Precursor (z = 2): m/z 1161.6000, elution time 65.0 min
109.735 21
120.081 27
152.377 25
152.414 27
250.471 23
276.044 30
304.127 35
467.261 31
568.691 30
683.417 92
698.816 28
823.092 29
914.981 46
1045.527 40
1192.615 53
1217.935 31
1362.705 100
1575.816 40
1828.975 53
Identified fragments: 120.081 = immonium F, 304.127 = b3-H2O, 683.417 = y7, 914.981 = y18^2, 1045.527 = y10, 1192.615 = y11, 1362.705 = y13, 1575.816 = y15, 1828.975 = y18
Possible sequences: {"SSFATPGVNVGLFC[+71.0371]STPGVALAR": 0.40}

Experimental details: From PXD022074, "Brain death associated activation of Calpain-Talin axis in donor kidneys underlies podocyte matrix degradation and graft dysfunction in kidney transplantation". The sample was obtained from Homo sapiens. Enzyme: trypsin. The mass spectrometer used for acquisition was Q Exactive HF.